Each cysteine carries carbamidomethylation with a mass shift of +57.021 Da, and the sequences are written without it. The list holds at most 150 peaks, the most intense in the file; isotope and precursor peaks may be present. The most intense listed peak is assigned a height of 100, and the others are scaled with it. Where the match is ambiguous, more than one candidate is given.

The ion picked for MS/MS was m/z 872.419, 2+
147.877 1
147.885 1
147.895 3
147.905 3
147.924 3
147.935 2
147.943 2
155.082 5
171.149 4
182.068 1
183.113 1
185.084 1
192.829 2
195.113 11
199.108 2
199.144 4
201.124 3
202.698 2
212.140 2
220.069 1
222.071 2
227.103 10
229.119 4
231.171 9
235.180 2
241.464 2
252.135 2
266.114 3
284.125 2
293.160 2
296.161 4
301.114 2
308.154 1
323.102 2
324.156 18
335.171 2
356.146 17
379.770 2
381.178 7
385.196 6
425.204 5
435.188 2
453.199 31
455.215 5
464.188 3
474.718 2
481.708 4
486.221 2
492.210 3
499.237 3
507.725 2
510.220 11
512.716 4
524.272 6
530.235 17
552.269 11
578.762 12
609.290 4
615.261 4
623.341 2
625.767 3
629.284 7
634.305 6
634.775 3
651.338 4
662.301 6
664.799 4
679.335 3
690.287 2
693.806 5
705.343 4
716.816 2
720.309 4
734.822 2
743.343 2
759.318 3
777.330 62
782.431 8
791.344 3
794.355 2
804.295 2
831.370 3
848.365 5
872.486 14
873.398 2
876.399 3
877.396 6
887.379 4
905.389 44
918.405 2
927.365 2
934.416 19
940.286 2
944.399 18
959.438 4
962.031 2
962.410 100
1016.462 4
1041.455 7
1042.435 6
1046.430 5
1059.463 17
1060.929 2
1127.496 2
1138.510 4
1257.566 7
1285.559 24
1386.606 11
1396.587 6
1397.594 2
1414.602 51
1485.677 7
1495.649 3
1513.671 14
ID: GGGGRGGYDQGPPEEVVL
Assignment confidence: 99%
Other contenders: -
Matched intensity: 76%
Cleavages seen: 11 of 17
Precursor neutral mass: 1742.823 Da
Stretches of unproven order: G1-R5, V17-L18
Peak assignments:
- 231.171: y2
- 782.431: y7
- 385.196: b5
- 499.237: b7
- 662.301: b8
- 777.330: b9
- 905.389: b10
- 453.199: b10²⁺
- 962.410: b11
- 481.708: b11²⁺
- 1059.463: b12
- 530.235: b12²⁺
- 578.762: b13²⁺
- 1285.559: b14
- 1414.602: b15
- 1513.671: b16
- 759.318: b9-H2O
- 887.379: b10-H2O
- 944.399: b11-H2O
- 1041.455: b12-H2O
- 1042.435: b12-NH3
- 1138.510: b13-H2O
- 634.775: b14-NH3²⁺
- 1396.587: b15-H2O
- 1495.649: b16-H2O
- 634.305: a8
- 877.396: a10
- 934.416: a11
- 1257.566: a14
- 1386.606: a15
- 1485.677: a16
- 155.082: GP internal
- 171.149: VV-CO internal
- 195.113: PP internal
- 199.108: PE-CO internal
- 199.144: VV internal
- 201.124: EV-CO internal
- 227.103: PE internal
- 229.119: EV internal
- 252.135: GPP internal
- 301.114: DQG internal
- 324.156: PPE internal
- 356.146: PEE internal
- 381.178: GPPE internal
- 455.215: PEEV internal
- 552.269: PPEEV internal
- 651.338: PPEEVV internal
- 1397.594: b15-H2O isotope

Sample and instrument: The specimen is from Caenorhabditis elegans. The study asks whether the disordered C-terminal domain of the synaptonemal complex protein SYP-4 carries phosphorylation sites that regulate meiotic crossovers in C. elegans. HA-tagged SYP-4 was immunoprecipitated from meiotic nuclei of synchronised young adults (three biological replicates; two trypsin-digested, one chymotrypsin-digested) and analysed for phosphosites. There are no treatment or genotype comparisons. Experimental condition: strain: syp-4::ha(ie29); gfp::cosa-1(meIs8); genotype: HA-tagged SYP-4, GFP-tagged COSA-1; material: meiotic nuclei from germline; time: young adult (48 hours after L1); medium: peptone-enriched nematode growth medium with E. coli OP50; treatment: bait: anti-HA antibody (SYP-4::HA); extract: anti-HA immunoprecipitation, in-gel digestion. Cleavage enzyme: chymotrypsin.